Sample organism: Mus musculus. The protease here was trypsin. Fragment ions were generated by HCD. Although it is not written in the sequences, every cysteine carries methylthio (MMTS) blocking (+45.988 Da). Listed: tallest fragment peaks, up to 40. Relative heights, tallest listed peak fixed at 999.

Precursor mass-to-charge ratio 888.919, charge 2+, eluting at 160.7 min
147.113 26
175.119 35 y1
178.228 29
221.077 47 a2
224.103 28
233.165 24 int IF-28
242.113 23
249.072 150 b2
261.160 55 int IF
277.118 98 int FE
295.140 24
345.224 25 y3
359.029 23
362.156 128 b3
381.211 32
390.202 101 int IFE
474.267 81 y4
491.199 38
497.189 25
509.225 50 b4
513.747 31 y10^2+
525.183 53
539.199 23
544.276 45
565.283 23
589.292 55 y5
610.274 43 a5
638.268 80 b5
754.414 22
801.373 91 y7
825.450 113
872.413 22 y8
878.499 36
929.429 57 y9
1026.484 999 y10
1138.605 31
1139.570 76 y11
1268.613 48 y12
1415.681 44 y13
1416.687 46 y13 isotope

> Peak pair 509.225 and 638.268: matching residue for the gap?
Delta = 129.043; match: glutamate (E) (residue mass 129.043).

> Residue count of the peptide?
The peptide has 16 residues.

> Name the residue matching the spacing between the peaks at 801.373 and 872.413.
The difference is 71.040, which corresponds to alanine (A), residue mass 71.037.

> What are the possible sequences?
CVIFEIPGAPDDEAVR
Assignment confidence: 0.99
Other candidates: none close